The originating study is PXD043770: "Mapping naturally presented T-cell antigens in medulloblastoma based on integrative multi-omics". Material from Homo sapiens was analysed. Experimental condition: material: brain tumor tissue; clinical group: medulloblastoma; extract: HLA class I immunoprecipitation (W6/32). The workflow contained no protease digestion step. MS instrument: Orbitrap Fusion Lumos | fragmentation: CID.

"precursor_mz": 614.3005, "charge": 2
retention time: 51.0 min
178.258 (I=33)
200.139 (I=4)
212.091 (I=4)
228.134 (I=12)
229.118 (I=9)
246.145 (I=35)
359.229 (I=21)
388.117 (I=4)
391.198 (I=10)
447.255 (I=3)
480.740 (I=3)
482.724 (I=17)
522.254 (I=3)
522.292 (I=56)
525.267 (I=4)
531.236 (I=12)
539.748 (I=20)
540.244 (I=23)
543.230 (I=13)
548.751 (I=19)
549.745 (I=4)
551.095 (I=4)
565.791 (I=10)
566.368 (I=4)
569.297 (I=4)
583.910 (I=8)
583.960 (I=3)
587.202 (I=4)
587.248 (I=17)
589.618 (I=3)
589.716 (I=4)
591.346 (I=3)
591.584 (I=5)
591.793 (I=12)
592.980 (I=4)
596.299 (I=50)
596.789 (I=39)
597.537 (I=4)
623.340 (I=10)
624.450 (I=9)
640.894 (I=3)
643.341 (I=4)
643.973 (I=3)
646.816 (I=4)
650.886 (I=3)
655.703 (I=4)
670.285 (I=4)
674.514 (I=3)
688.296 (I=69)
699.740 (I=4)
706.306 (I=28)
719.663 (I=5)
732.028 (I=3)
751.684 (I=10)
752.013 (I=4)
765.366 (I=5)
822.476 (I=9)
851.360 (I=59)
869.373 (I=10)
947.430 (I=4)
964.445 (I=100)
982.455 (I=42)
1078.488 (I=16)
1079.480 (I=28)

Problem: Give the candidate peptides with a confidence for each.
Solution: EEM(ox)KATYINL
ID confidence: secure, 99%

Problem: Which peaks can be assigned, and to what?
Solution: 200.14 internal KA; 228.13 y2-H2O; 229.12 y2-NH3; 246.15 y2; 359.23 y3; 388.12 b3-H2O; 391.20 internal YIN; 482.72 b8-H2O++; 522.29 y4; 539.75 b9-H2O++; 540.24 b9-NH3++; 548.75 b9++; 587.25 b5-H2O; 623.34 y5; 688.30 b6-H2O; 706.31 b6; 822.48 y7; 851.36 b7-H2O; 869.37 b7; 964.45 b8-H2O; 982.46 b8; 1078.49 b9-H2O; 1079.48 b9-NH3

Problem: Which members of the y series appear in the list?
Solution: y2, y3, y4, y5 and y7.

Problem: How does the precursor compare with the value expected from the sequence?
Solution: The m/z calculates to 614.2999, so the error is +0.9 ppm.